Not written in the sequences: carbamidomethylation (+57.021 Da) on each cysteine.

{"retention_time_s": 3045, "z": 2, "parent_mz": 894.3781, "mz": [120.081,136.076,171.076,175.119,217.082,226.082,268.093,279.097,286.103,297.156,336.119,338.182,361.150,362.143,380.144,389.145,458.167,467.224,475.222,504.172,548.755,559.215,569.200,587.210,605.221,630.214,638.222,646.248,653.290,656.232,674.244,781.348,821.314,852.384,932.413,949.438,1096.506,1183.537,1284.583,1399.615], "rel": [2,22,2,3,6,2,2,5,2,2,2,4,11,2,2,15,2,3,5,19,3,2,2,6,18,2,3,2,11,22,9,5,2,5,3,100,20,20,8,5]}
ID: AN(-17.03)GYDTSFPAQGEEYR (moderate, 70%)
Measured neutral mass: 1786.742 Da
Identified fragments: 120.08 (Imm-F) | 136.08 (Imm-Y) | 175.12 (y1) | 217.08 (int(DT)) | 226.08 (b3) | 279.10 (int(YD)) | 297.16 (int(PAQ)) | 336.12 (int(GYD)) | 338.18 (y2) | 361.15 (a4) | 380.14 (int(YDT)) | 389.15 (b4) | 467.22 (y3) | 475.22 (y8^2) | 504.17 (b5) | 548.76 (y9^2) | 587.21 (b6-H2O) | 605.22 (b6) | 653.29 (y5) | 674.24 (b7-H2O) | 781.35 (y6) | 821.31 (b8-H2O) | 852.38 (y7) | 932.41 (y8-NH3) | 949.44 (y8) | 1096.51 (y9) | 1183.54 (y10) | 1284.58 (y11) | 1399.62 (y12)

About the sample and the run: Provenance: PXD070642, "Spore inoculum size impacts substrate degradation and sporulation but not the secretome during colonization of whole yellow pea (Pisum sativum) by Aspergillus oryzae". Species in the dataset: Lathyrus oleraceus and Aspergillus oryzae RIB40. The sample: material: aqueous extract of colonized pea; time: 7 days; medium: whole yellow pea (solid-state fermentation). The protein sample was treated with trypsin for digestion. The spectra were recorded on Orbitrap Exploris 480.